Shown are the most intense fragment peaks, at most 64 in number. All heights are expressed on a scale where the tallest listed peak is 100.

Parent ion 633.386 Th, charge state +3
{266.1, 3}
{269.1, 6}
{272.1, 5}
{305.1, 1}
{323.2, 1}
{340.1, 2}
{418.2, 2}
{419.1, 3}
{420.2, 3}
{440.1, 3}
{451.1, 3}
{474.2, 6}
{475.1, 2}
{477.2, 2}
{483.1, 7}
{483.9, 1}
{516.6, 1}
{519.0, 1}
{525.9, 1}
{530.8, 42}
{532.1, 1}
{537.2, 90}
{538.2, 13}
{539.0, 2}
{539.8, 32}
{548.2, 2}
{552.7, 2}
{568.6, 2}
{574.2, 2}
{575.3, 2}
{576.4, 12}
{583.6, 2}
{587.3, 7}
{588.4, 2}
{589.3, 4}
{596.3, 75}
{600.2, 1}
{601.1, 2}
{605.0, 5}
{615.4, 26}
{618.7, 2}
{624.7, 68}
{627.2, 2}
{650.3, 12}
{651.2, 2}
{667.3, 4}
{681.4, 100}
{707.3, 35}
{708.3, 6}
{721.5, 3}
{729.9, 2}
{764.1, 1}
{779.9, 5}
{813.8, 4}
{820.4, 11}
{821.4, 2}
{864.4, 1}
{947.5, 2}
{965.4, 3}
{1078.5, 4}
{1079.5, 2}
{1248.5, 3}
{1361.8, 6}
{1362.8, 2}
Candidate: [TMTpro]-LLGQ[Deamidated]FTLIGIPPAPR (85%)
Mods: a TMTpro tag on the N-terminus and deamidation on Q4 | Formula: C84[13C]7H149N19[15N]2O22 | Monoisotopic mass: 1897.1362 Da | Cleavages seen: 9 of 14 | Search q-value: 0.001 | Neutral mass: 1897.136 Da | Order not fixed by the main ion series: L2-F5, P12-A13, P14-R15
Interpreted peaks: 269.1 = y5++ | 272.1 = y2 | 418.2 = b1 | 440.1 = y4 | 530.8 = b7-H2O++ | 537.2 = y5 | 538.2 = y5 M+1 | 539.8 = b7++ | 587.3 = b8-H2O++ | 596.3 = b8++ | 624.7 = b9++ | 650.3 = y6 | 651.2 = y6 M+1 | 681.4 = b10++ | 707.3 = y7 | 708.3 = y7 M+1 | 813.8 = b13++ | 820.4 = y8 | 821.4 = y8 M+1 | 864.4 = b5 | 947.5 = b6-H2O | 965.4 = b6 | 1078.5 = b7 | 1079.5 = b7 M+1 | 1248.5 = b9 | 1361.8 = b10 | 1362.8 = b10 M+1

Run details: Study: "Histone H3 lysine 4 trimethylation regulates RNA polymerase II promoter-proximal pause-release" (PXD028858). Species of origin: Mus musculus. The study asks how acute loss of H3K4me3, induced by auxin-triggered degradation of the SET1/COMPASS subunit DPY30 in mouse embryonic stem cells, affects RNA polymerase II transcription. In this dataset the RNA polymerase II interactome is compared between DMSO-treated (0 h) and auxin-treated (8 h) DPY30-mAID cells, using RNA polymerase II and IgG immunoprecipitations quantified together by TMTpro multiplexing. Sample details: strain: E14 embryonic stem cells, DPY30-mAID; material: cells; extract: immunoprecipitate; mixed conditions: vehicle (DMSO) 0 h and auxin 8 h; anti-RNA polymerase II and IgG control pull-downs. The digestion used trypsin. Precursors were fragmented using CID; instrument: Orbitrap Fusion Lumos. Fragment m/z values are accurate only to about 0.5.